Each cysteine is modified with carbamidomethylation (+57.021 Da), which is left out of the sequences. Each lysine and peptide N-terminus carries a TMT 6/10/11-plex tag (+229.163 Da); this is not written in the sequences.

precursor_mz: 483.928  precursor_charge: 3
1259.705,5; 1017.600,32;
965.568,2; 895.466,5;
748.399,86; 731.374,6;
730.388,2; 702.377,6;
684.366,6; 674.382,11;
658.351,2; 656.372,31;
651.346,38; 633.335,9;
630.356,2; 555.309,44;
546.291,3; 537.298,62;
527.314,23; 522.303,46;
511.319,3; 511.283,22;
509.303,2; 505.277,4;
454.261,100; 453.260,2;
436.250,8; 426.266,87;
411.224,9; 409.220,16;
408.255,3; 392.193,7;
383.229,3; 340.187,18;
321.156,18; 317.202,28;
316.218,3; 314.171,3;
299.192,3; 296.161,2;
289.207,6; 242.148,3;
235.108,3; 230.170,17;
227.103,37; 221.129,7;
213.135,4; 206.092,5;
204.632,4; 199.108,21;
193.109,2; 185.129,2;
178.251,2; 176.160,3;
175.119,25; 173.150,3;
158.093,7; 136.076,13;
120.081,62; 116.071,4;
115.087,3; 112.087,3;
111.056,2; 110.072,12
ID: SHTFPELAYR (confident, 99%)
Mods: only the fixed ones | Elemental formula: C64[13C]4H101N16[15N]O18 | Share of listed intensity explained: 84% | Bonds covered: 8 of 9 | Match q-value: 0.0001 | Source protein: Phenylalanine--tRNA ligase beta subunit (FARSB, Q9NSD9) | Location: 296-305
Explained peaks: b2 at 454.26, a2 at 426.27, y6 at 748.40, b3-H2O at 537.30, immonium F at 120.08, y4 at 522.30, b3 at 555.31, y5 at 651.35, internal PE at 227.10, b1 at 317.20, y1 at 175.12, a3 at 527.31, internal PE-CO at 199.11, internal PEL at 340.19, y2-NH3 at 321.16, whole tag at 230.17, y3 at 409.22, immonium Y at 136.08, immonium H at 110.07, a4 at 674.38, internal PELA at 411.22, y5-H2O at 633.34, b2-H2O at 436.25, y3-NH3 at 392.19, y1-NH3 at 158.09, y6-NH3 at 731.37, b4-H2O at 684.37, a1 at 289.21, b4 at 702.38, y7 at 895.47, y4-NH3 at 505.28, internal AY at 235.11, internal ELA at 314.17, immonium R-NH3 at 112.09, internal LA at 185.13, y6-H2O at 730.39, internal ELA-H2O at 296.16

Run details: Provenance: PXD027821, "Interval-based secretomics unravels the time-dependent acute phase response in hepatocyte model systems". The specimen is from Homo sapiens. The proteins were cleaved with trypsin. Instrument of acquisition: Q Exactive.